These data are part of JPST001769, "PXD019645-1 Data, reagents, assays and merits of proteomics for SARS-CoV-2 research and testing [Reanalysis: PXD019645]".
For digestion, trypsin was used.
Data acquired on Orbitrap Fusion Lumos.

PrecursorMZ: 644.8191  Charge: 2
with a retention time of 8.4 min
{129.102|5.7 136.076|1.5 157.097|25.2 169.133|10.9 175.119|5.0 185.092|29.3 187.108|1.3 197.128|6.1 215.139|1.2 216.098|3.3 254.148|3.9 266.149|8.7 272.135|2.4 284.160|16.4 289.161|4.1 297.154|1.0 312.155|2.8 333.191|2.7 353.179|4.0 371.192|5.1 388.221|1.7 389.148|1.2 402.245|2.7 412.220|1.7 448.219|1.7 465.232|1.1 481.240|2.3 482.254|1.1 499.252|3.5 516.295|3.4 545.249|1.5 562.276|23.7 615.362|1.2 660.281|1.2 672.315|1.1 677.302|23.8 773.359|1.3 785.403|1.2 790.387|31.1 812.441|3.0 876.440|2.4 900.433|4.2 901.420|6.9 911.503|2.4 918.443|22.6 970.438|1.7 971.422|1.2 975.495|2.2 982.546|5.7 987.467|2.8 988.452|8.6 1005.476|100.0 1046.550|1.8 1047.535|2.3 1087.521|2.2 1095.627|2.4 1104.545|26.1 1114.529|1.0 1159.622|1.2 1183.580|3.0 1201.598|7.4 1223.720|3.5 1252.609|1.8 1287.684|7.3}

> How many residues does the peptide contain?
It has 11 residues.

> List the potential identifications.
SPVSQLDC(cam)LNR
Posterior probability: 99%

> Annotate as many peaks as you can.
a2 at 157.097, internal-PV-CO at 169.133, y1 at 175.119, b2 at 185.092, internal-VS at 187.108, internal-PV at 197.128, internal-SQ at 216.098, b3-H2O at 266.149, y2-NH3 at 272.135, b3 at 284.160, y2 at 289.161, b4-H2O at 353.179, b4 at 371.192, internal-LDC(cam) at 389.148, y3 at 402.245, internal-PVSQ at 412.220, b5-H2O at 481.240, b5 at 499.252, y4-NH3 at 545.249, y4 at 562.276, y5-NH3 at 660.281, y5 at 677.302, y6-NH3 at 773.359, y6 at 790.387, y7-H2O at 900.433, y7-NH3 at 901.420, y7 at 918.443, y8-H2O at 987.467, y8-NH3 at 988.452, y8 at 1005.476, y9-NH3 at 1087.521, y9 at 1104.545, y10-H2O at 1183.580, y10 at 1201.598

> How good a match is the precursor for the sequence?
By calculation the m/z is 644.8193, which means an error of -0.4 ppm.

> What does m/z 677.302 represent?
m/z: 677.302 | Ion: y5 | Description: the last 5 residues (DCLNR), charge 1+

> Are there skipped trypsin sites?
No missed sites.

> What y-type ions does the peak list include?
y1, y2, y3, y4, y5, y6, y7, y8, y9 and y10.